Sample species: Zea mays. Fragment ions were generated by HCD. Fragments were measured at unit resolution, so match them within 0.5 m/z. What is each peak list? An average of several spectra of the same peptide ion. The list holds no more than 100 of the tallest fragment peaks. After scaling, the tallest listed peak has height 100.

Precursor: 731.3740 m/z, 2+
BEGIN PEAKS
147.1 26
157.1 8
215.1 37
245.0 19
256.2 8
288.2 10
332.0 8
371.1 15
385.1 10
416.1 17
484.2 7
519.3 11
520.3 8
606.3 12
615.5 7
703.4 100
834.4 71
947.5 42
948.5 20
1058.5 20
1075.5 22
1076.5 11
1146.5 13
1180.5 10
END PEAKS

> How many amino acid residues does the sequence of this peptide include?
Length: 13 residues.

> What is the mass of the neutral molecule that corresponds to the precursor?
The m/z less the proton mass (1.00728), all multiplied by 2, is 1460.733 Da.

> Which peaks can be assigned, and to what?
147.1 [y1 +K] | 519.3 [y4 +VSW] | 606.3 [y5 +S] | 703.4 [y6 +P] | 834.4 [y7 +M] | 947.5 [y8 +I] | 1075.5 [y9 +Q] | 1146.5 [y10 +A] | 215.1 [b2 +VD] | 1058.5 [y9-17] | 615.5 [y11-18^2+] | 288.2 [a3] | 948.5 [y8 isotope] | 1076.5 [y9 isotope]

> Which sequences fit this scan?
VDTAQIMPSVSWK
Confidence in the match: 0.99

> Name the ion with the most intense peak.
The annotation at m/z 703.4 is y6, which stands for the last 6 residues (PSVSWK), charge 1+.

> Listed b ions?
b2.